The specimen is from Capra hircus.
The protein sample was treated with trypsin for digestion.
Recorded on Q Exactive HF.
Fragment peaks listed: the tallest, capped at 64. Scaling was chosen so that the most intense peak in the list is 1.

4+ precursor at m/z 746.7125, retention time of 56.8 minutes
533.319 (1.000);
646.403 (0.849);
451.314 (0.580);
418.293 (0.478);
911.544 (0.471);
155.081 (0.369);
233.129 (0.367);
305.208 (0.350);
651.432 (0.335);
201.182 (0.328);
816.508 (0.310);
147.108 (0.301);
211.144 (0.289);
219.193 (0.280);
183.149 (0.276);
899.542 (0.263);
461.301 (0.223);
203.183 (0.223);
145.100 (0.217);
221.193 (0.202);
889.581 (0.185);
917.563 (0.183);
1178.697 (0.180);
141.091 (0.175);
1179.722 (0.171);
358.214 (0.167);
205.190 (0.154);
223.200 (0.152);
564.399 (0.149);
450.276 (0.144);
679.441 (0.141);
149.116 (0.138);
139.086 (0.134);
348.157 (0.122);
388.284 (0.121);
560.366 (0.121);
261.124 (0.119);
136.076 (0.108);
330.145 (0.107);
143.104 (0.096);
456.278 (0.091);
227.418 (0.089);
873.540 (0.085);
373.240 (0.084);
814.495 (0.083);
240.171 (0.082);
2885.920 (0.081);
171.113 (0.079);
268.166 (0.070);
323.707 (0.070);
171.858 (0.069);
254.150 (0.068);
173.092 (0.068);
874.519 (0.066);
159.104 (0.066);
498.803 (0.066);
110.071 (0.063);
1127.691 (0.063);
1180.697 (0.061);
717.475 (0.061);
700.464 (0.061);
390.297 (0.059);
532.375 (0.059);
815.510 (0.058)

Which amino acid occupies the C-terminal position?
K = lysine.

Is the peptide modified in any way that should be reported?
Yes. The peptide carries the following: an iTRAQ 8-plex tag on the N-terminus, deamidation on N2, an iTRAQ 8-plex tag on K11 and an iTRAQ 8-plex tag on K19.

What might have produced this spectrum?
[+304.2054]-LN[+0.9840]LVATPLFVK[+304.2054]PGIPYSIK[+304.2054] [very high]

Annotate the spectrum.
533.319 b2, 646.403 b3, 451.314 y1, 418.293 b1, 911.544 y5, 155.081 int(PG), 233.129 int(PY-CO), 305.208 whole tag, 651.432 y3, 816.508 b5, 211.144 int(PL), 183.149 int(PL-CO), 899.542 b6-H2O, 889.581 int(PLFVK[+304.2054]), 917.563 b6, 1178.697 y8, 564.399 y2, 679.441 int(FVK[+304.2054]), 261.124 int(PY), 136.076 immonium Y, 456.278 y5(2+), 814.495 y4, 171.113 int(VA), 268.166 int(PGI), 173.092 int(AT), 1127.691 b8, 700.464 int(K[+304.2054]PGI), 390.297 a1, 532.375 int(VK[+304.2054])

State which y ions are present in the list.
y1, y2, y3, y4, y5 and y8.